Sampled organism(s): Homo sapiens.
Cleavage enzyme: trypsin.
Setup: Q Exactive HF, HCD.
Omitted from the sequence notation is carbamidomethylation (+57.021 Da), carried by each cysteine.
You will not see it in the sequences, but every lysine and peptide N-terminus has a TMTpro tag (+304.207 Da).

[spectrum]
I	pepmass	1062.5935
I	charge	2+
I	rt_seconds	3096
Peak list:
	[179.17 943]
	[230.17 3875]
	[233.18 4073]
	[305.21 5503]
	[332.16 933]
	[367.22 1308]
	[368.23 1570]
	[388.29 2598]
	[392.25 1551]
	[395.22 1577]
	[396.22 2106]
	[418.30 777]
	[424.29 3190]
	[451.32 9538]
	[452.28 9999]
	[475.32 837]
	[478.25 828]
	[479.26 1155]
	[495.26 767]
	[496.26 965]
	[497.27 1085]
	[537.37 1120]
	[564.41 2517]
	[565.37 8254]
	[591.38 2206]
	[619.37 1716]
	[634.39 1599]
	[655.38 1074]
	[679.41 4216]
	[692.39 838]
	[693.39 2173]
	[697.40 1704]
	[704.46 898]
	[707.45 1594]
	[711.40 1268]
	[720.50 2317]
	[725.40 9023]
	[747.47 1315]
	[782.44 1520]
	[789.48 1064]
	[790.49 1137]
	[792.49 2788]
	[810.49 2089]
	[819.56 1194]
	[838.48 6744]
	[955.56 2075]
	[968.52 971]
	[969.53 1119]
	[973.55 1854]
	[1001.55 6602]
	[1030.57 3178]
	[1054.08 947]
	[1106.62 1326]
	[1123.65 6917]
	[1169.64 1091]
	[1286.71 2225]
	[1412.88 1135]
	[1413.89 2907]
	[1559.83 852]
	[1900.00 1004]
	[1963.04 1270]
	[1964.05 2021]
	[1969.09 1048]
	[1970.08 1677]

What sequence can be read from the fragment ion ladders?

The precursor ion at m/z 1062.5935 carries charge 2+, so its neutral mass is 2123.172 Da.

y fragments, read from the C-terminus, starting with one water and one proton (19.018):
y1 451.32: +432.30 = K(+304.21)
y3 679.41: +228.09 = a gap that could be M + P, or N + N
y4 792.49: +113.08 = L/I
y5 955.56: +163.07 = Y
y7 1123.65: +168.09 = a gap that could be A + P
y8 1286.71: +163.06 = Y
The last y ion falls 837.47 short of MH+, which corresponds to residues left unassigned

b ladder from the N-terminus, baseline proton = 1.007:
b1 452.28: +451.27 = F with the terminal +304.21
b2 565.37: +113.09 = L/I
b3 725.40: +160.03 = C(+57.02)
b4 838.48: +113.08 = L/I
b5 1001.55: +163.07 = Y
b7 1169.64: +168.09 = a gap that could be A + P
b? 1559.83: +390.19 = residues left unassigned
Step from the last b ion to MH+ less water: 546.34 = a gap that could be K(+304.21) + N

b 1559.83 plus y 679.41 differs from the neutral mass plus two protons by 114.05 = N
b 1559.83 plus y 451.32 differs from the neutral mass plus two protons by 114.04 = N

So far the sequence reads FLCLY[168.09]YLNNK, with masses in place of the unread parts. L = Leu or Ile.

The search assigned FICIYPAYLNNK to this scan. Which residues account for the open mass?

168.09 Da is PA, whose residues add up to 168.090.
Calculated mass 2123.173 Da; observed 2123.172 Da.

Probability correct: 99%
Matched peaks: 305.21 whole tag | 332.16 internal YPA | 424.29 a1 | 451.32 y1 | 452.28 b1 | 537.37 a2 | 565.37 b2 | 679.41 y3 | 697.40 a3 | 725.40 b3 | 792.49 y4 | 810.49 a4 | 838.48 b4 | 955.56 y5 | 973.55 a5 | 1001.55 b5 | 1054.08 precursor-NH3++ | 1106.62 y7-NH3 | 1123.65 y7 | 1169.64 b7 | 1286.71 y8 | 1559.83 b10
Probable second peptide in the scan: SLNYWCNLLGM[Oxidation]K (2+), giving 619.37 b3 | 655.38 y3 | 782.44 b4 | 968.52 b5